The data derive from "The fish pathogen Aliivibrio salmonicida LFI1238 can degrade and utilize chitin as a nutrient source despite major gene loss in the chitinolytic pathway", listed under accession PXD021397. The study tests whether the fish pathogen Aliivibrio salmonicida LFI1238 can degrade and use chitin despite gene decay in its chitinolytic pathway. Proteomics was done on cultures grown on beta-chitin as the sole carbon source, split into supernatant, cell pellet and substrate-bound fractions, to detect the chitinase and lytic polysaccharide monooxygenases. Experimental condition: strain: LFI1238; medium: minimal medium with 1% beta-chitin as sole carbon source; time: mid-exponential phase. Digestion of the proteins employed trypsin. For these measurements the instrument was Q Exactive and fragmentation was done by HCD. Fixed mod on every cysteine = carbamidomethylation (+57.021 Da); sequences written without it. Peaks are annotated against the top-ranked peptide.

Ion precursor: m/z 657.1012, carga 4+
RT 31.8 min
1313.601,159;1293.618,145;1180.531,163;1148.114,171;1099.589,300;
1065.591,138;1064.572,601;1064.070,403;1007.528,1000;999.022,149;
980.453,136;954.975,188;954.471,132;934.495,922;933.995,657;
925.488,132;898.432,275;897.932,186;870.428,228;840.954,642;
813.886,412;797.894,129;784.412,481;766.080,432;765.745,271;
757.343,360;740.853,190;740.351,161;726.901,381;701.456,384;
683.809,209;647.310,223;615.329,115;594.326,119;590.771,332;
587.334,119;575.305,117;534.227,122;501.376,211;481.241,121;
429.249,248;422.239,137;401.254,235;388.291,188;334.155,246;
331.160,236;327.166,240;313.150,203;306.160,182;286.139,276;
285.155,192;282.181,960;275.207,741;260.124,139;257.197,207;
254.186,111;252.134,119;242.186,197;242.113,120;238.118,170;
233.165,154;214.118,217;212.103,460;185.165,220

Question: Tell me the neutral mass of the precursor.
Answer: Multiplying (m/z − 1.00728) by 4 gives a neutral mass of 2624.376 Da.

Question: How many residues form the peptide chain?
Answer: It contains 23 residues.

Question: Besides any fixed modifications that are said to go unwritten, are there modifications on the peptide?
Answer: None.

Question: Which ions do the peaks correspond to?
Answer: y(16)(2+) at 1007.528, int(PAI) at 282.181, y(15)(2+) iso1 at 934.495, y(2) at 275.207, y(15)(2+) at 933.995, y(14)(2+) at 840.954, y(9)-17 at 1064.572, y(13)(2+) at 784.412, b(3)-18 at 212.103, y(19)(3+) iso1 at 766.080, y(17)(2+) at 1064.070, y(6) at 701.456, y(12)(2+) at 726.901, y(18)(2+) at 1099.589, y(19)(3+) at 765.745, int(PAIF) at 429.249, int(FW) at 334.155, int(GTPA) at 327.166, b(4) at 331.160, y(4) at 501.376, y(2)-18 at 257.197, b(4)-18 at 313.150, int(IK) at 242.186, y(3) at 388.291, int(FW-28) at 306.160, y(19)(2+) at 1148.114, y(16)-17(2+) at 999.022, int(TGT) at 260.124, y(15)-17(2+) at 925.488, b(6)-18 at 481.241, int(TGT-18) at 242.113, b(7)-18 at 594.326, int(PAIFW) at 615.329

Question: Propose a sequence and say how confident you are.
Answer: ATGTPAIFWLDTNRQHDAELIKK
Confidence: 0.99
Alternative assignments: none